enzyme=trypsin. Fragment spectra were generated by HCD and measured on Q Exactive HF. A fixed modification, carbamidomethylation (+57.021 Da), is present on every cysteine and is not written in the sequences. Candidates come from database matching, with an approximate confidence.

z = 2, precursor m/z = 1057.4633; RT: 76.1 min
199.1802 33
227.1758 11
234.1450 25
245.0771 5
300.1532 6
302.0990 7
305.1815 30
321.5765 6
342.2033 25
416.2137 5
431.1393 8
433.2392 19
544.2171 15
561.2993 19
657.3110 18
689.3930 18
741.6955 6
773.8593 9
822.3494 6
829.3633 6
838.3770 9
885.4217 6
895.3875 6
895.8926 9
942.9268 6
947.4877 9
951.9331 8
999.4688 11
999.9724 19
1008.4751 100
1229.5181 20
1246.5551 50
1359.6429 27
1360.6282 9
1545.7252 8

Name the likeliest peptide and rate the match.
ILDEGEIDS[Phospho]DEEKQQASK (99%)

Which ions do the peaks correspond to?
1008.4751 [parent-H3PO4²⁺] | 1246.5551 [y11-H3PO4] | 199.1802 [a2] | 305.1815 [y3] | 1359.6429 [y12-H3PO4] | 234.1450 [y2] | 342.2033 [b3] | 1229.5181 [y10] | 433.2392 [y4] | 561.2993 [y5] | 657.3110 [b6] | 689.3930 [y6] | 227.1758 [b2] | 947.4877 [y8] | 895.8926 [y16-H3PO4²⁺+i] | 1545.7252 [y14-H3PO4] | 951.9331 [y17-H3PO4²⁺] | 431.1393 [internal DEGE] | 302.0990 [internal DEG] | 895.3875 [y16-H3PO4²⁺] | 822.3494 [y14²⁺] | 885.4217 [b8] | 300.1532 [internal GEI] | 245.0771 [internal DE] | 416.2137 [y4-NH3]

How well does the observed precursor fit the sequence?
Calc. m/z 1057.4623, error +1.0 ppm.

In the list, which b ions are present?
b2, b3, b6 and b8.